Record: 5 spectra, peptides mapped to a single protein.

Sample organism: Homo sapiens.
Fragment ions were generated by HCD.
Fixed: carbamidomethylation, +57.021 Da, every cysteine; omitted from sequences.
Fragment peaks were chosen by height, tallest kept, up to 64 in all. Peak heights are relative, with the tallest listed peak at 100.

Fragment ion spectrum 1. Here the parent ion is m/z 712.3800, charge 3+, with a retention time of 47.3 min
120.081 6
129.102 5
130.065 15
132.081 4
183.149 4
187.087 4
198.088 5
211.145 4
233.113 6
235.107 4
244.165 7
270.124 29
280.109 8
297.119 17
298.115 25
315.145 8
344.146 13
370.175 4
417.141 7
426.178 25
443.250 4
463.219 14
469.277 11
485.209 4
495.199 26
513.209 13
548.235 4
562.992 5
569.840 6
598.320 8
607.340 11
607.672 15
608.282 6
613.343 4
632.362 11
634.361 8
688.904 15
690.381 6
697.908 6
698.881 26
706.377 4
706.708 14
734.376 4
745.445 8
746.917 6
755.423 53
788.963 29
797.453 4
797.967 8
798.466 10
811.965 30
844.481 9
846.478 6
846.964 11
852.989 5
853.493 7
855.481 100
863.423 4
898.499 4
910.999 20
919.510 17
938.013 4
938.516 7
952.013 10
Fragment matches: y2 +VD = 233.113; y4 +PL = 443.250; y10²⁺ = 569.840; y11²⁺ +E = 634.361; y12²⁺ +E = 698.881; y13²⁺ +I = 755.423; y14²⁺ +L = 811.965; y15²⁺ +S = 855.481; y16²⁺ +Q = 919.510; y16³⁺ = 613.343; b2 +(-17.03)-QW = 298.115; b3 +Q = 426.178; b4 +S = 513.209; b12²⁺ = 734.376; b16²⁺ = 952.013; y13-NH3²⁺ = 746.917; y15-H2O²⁺ = 846.478; y15-NH3²⁺ = 846.964; y16-NH3²⁺ = 910.999; b2-H2O = 280.109; b4-H2O = 495.199; b5-H2O = 608.282; a2 = 270.124; parent-H2O³⁺ = 706.377; parent-NH3³⁺ = 706.708; int. PL-CO = 183.149; int. PL = 211.145; int. WQ = 315.145
Sequence: (-17.03)-QWQSLIEESARRPKPLVD (secure, 99%)

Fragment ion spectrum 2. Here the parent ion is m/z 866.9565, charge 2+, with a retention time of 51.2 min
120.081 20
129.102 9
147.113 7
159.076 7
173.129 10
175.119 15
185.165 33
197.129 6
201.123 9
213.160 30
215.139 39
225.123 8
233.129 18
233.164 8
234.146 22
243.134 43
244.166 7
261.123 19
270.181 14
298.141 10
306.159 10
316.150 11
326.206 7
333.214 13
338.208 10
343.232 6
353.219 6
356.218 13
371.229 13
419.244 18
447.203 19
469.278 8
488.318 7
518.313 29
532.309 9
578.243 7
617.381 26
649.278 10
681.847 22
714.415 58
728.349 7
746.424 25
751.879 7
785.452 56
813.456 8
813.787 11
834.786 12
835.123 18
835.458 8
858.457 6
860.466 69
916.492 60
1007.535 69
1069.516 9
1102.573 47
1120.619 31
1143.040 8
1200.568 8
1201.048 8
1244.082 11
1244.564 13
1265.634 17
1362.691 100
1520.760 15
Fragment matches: y1 +R = 175.119; y4 +LIS = 488.318; y6 +PE = 714.415; y7 +A = 785.452; y8 +M = 916.492; y9 +W = 1102.573; y10 +Y = 1265.634; y11 +P = 1362.691; y11²⁺ = 681.847; y13 +GT = 1520.760; b2 +LV = 213.160; b3 +G = 270.181; b4 +T = 371.229; y13-H2O²⁺ = 751.879; b4-H2O = 353.219; a2 = 185.165; a4 = 343.232; int. GT = 159.076; int. IS-CO = 173.129; int. IS = 201.123; int. EL-CO = 215.139; int. EL-H2O = 225.123; int. PY-CO = 233.129; int. EL = 243.134; int. PY = 261.123; int. APE = 298.141; int. ELI-H2O = 338.208; int. ELI = 356.218; int. PYW = 447.203; int. PYWM = 578.243; int. PYWMA = 649.278
Sequence: LVGTPYWMAPELISR (secure, 99%)

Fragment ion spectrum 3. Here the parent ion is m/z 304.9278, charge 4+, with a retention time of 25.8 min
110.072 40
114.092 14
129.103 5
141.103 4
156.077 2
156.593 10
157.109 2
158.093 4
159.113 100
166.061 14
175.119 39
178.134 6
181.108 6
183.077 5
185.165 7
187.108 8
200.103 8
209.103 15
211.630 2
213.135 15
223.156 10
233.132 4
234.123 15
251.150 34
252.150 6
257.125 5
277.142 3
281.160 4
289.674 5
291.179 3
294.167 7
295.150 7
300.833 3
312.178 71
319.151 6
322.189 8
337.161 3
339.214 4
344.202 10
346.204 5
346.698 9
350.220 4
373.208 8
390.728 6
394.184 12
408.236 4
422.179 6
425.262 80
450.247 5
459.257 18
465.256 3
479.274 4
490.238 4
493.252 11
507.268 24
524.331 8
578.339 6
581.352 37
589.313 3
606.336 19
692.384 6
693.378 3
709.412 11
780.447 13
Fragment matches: y1 +R = 175.119; y2 +H = 312.178; y2²⁺ = 156.593; y3 +I = 425.262; y3²⁺ = 213.135; y4 +V = 524.331; y5 +G = 581.352; y5²⁺ = 291.179; y6 +Q = 709.412; y7 +A = 780.447; y7²⁺ = 390.728; y8²⁺ +H = 459.257; y9³⁺ +L = 344.202; b2 +SV = 187.108; y1-H2O = 157.109; y1-NH3 = 158.093; y2-H2O = 294.167; y2-NH3 = 295.150; y3-NH3 = 408.236; y6-NH3 = 692.384; y6-NH3²⁺ = 346.698; a2 = 159.113; int. HA-CO = 181.108; int. AQ = 200.103; int. HA = 209.103; int. LH-CO = 223.156; int. LH = 251.150; int. AQG = 257.125; int. LHA = 322.189; int. HAQ = 337.161; int. VLH = 350.220; int. HAQG = 394.184; int. LHAQ = 450.247; H immonium = 110.072
Sequence: SVLHAQGVIHR (secure, 99%)

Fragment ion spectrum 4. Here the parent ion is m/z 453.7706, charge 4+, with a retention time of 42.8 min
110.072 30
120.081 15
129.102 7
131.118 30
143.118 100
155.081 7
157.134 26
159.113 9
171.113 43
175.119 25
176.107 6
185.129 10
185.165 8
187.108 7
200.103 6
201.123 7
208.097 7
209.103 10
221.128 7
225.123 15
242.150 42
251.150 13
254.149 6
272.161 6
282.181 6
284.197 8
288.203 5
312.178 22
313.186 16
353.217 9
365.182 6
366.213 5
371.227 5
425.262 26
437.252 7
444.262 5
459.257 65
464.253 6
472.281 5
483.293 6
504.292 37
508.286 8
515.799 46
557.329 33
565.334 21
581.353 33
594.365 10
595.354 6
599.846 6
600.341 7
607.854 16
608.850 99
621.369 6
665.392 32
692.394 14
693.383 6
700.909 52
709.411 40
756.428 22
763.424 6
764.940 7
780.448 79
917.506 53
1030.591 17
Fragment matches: y1 +R = 175.119; y2 +H = 312.178; y3 +I = 425.262; y5 +GV = 581.353; y6 +Q = 709.411; y7 +A = 780.448; y8 +H = 917.506; y8²⁺ = 459.257; y9 +L = 1030.591; y9²⁺ = 515.799; y10²⁺ +V = 565.334; y11²⁺ +S = 608.850; y12²⁺ +L = 665.392; y13²⁺ +A = 700.909; y14²⁺ +Q = 764.940; b2 +AV = 171.113; b3 +L = 284.197; b5 +QA = 483.293; y7-NH3 = 763.424; y11-H2O²⁺ = 599.846; y11-NH3²⁺ = 600.341; y14-NH3²⁺ = 756.428; b12-NH3²⁺ = 607.854; a2 = 143.118; int. AL-CO = 157.134; int. SV-CO = 159.113; int. AL = 185.129; int. SV = 187.108; int. QA = 200.103; int. LS = 201.123; int. HA = 209.103; int. LQ = 242.150; int. LH = 251.150; int. ALS-H2O = 254.149; int. ALS = 272.161; int. LQA = 313.186; int. ALSV = 371.227; int. SVLH = 437.252; H immonium = 110.072
Sequence: AVLQALSVLHAQGVIHR (secure, 99%)

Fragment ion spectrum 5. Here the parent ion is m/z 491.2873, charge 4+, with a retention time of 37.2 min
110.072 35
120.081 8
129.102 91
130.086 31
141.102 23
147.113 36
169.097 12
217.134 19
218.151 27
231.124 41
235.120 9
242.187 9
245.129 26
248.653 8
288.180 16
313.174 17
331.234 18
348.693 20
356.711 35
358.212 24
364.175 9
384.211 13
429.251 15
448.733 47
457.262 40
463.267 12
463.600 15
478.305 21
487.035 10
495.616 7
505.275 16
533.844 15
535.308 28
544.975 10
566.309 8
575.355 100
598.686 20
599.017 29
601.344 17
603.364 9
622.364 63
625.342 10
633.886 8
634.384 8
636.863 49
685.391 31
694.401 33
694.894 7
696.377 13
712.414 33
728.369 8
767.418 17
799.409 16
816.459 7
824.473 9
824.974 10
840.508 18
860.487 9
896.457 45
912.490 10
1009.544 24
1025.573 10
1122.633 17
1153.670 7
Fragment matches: y1 +K = 147.113; y2 +A = 218.151; y3 +L = 331.234; y4 +F = 478.305; y5 +P = 575.355; y5²⁺ = 288.180; y6 +H = 712.414; y6²⁺ = 356.711; y7 +K = 840.508; y9²⁺ +LL = 533.844; y11²⁺ +AE = 633.886; y16³⁺ = 598.686; y17³⁺ +A = 622.364; b2 +PA = 169.097; b6 = 625.342; b6²⁺ = 313.174; b7 +A = 696.377; b7²⁺ = 348.693; b8 +A = 767.418; b8²⁺ = 384.211; b9 +E = 896.457; b9²⁺ = 448.733; b10 +L = 1009.544; b10²⁺ = 505.275; b11 +L = 1122.633; b13²⁺ +KH = 694.401; b13³⁺ = 463.267; b14³⁺ +P = 495.616; b15²⁺ +F = 816.459; y1-H2O = 129.102; y1-NH3 = 130.086; y15-NH3²⁺ = 824.974; b13-H2O²⁺ = 685.391; a2 = 141.102; parent-NH3⁴⁺ = 487.035; int. PF-CO = 217.134; int. HP = 235.120; int. LK = 242.187; int. PF = 245.129; int. PFL = 358.212; int. PFLA = 429.251; H immonium = 110.072; F immonium = 120.081; b13³⁺ 13C = 463.600; y16³⁺ 13C = 599.017; y11²⁺ 13C = 634.384
Sequence: PAQRATAAELLKHPFLAK (secure, 99%)

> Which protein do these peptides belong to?
Serine/threonine-protein kinase PAK 4 (PAK4, O96013).

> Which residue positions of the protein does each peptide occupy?
QWQSLIEESARRPKPLVD (38-55), AVLQALSVLHAQGVIHR (423-439), SVLHAQGVIHR (429-439), LVGTPYWMAPELISR (475-489), PAQRATAAELLKHPFLAK (557-574).

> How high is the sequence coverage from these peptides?
The protein has 591 residues and they cover 68 of them (12%).